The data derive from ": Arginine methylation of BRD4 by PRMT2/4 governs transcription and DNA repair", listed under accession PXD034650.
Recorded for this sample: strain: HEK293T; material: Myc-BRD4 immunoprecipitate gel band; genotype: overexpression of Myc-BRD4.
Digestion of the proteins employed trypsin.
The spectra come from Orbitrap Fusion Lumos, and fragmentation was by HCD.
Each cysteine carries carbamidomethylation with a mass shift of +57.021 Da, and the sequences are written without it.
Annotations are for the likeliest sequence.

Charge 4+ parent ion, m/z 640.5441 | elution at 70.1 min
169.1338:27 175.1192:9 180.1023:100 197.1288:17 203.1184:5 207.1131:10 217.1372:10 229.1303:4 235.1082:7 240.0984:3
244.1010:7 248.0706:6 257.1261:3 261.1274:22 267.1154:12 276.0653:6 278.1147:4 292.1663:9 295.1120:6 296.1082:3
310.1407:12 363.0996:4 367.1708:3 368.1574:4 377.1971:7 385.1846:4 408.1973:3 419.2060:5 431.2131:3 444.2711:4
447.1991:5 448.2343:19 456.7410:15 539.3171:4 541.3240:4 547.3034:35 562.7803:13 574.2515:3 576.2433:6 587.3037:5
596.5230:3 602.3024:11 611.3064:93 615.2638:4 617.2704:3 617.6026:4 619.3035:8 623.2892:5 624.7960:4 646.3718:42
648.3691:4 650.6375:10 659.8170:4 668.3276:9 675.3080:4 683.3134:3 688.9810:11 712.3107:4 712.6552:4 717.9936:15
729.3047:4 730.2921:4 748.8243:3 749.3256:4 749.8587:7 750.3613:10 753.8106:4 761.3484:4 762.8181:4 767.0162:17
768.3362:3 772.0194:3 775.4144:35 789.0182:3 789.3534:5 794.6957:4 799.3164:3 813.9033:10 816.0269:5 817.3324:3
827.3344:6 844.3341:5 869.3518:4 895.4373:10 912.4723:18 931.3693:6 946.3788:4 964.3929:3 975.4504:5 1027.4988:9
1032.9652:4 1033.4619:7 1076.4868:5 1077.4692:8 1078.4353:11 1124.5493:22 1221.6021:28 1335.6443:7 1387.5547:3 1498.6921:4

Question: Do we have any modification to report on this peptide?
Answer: Yes. To be listed: oxidation on M2 and deamidation on N5.

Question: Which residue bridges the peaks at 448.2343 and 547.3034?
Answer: Delta = 99.0691; match: valine (V) (residue mass 99.0684).

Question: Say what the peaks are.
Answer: y(11)(2+) 611.3064 | y(6) 646.3718 | y(7) 775.4144 | y(5) 547.3034 | y(11) 1221.6021 | y(10) 1124.5493 | b(2) 261.1274 | y(4) 448.2343 | y(8) 912.4723 | y(19)(3+) 767.0162 | b(2)-CH4SO 197.1288 | y(8)(2+) 456.7410 | y(18)(3+) 717.9936 | y(10)(2+) 562.7803 | int PPD 310.1407 | int M(ox)F-CO 267.1154 | y(17)(3+) 688.9810 | y(11)-H2O(2+) 602.3024 | y(16)(3+) 650.6375 | y(13)(2+) iso1 750.3613 | y(15)(2+) 895.4373 | y(14)(2+) 813.9033 | int FS-CO 207.1131 | int YK 292.1663 | y(12)(2+) 668.3276 | y(1) 175.1192 | y(9) 1027.4988 | y(17)(2+) iso1 1033.4619 | y(13)(2+) 749.8587 | int FS 235.1082 | y(3) 377.1971 | y(12) 1335.6443 | int PPDHE 576.2433 | int N(deam)C-CO 248.0706 | int N(deam)C 276.0653 | int M(ox)F 295.1120 | int PPDH 447.1991 | y(18)(2+) 1076.4868 | y(20)(3+) 816.0269 | y(16)(2+) 975.4504 | y(17)(2+) 1032.9652 | b(7)-CH4SO 869.3518 | int SN(deam)C 363.0996 | int PPDHEV 675.3080 | y(12)-NH3(2+) 659.8170 | int YN 278.1147 | int CYKY 615.2638 | y(2)-NH3 229.1303 | b(3) 408.1973 | y(4)-NH3 431.2131

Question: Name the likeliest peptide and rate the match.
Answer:
* LM(ox)FSN(deam)CYKYNPPDHEVVAMAR, probability 98%